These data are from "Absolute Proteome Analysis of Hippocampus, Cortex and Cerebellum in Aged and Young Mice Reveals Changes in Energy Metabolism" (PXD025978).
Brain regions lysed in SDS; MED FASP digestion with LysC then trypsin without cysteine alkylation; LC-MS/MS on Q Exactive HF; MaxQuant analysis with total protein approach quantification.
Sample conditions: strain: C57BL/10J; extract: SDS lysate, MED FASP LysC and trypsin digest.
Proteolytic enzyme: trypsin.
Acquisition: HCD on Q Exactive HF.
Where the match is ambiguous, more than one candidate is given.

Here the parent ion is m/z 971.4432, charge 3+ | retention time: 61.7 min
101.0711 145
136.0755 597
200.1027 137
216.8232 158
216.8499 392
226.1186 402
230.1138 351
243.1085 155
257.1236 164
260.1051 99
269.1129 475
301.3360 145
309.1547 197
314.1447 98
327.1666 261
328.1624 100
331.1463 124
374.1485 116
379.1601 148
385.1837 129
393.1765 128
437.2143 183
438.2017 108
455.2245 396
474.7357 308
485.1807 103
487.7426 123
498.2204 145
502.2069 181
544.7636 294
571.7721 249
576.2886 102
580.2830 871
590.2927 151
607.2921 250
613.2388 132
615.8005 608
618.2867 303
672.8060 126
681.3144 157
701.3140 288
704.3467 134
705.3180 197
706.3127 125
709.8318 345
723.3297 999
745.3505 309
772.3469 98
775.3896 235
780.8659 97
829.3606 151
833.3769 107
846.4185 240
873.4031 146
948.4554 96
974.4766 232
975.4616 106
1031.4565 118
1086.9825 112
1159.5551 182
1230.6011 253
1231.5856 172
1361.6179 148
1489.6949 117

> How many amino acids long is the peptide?
The peptide has 28 residues.

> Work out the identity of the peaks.
- 101.0711: imm(Q)
- 136.0755: imm(Y)
- 200.1027: int(QA)
- 226.1186: int(QP)
- 230.1138: int(QT)
- 243.1085: int(QN)
- 257.1236: int(QQ)
- 260.1051: int(AMG)
- 269.1129: y2
- 309.1547: int(PQT-H2O)
- 314.1447: int(AQN)
- 327.1666: int(PQT)
- 328.1624: int(QQA)
- 331.1463: b3-H2O
- 374.1485: int(MNQ)
- 379.1601: y3-H2O
- 385.1837: int(AAQN)
- 393.1765: int(TQY)
- 455.2245: int(QPQT)
- 487.7426: b9^2
- 498.2204: y4
- 544.7636: b10^2
- 571.7721: b11-NH3^2
- 576.2886: b5
- 580.2830: b11^2
- 607.2921: b12-NH3^2
- 615.8005: b12^2
- 618.2867: int(PQTQY)
- 672.8060: b13-NH3^2
- 681.3144: b13^2
- 701.3140: b14-NH3^2
- 704.3467: b6
- 705.3180: y6-H2O
- 709.8318: b14^2
- 723.3297: y6
- 745.3505: b15^2
- 772.3469: b16-NH3^2
- 775.3896: b7
- 780.8659: b16^2
- 833.3769: y7-H2O
- 846.4185: b8
- 873.4031: b18^2
- 974.4766: b9
- 1086.9825: b22-NH3^2
- 1159.5551: b11
- 1230.6011: b12
- 1489.6949: b15

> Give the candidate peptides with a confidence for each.
NPHVQQAAQNAAMGAAQGAMNQPQTQYS - secure

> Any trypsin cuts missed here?
None were missed.

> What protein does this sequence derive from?
Secretory carrier-associated membrane protein 5 (Scamp5, Q9JKD3), residues 197 to 224.

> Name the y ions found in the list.
y2, y4 and y6.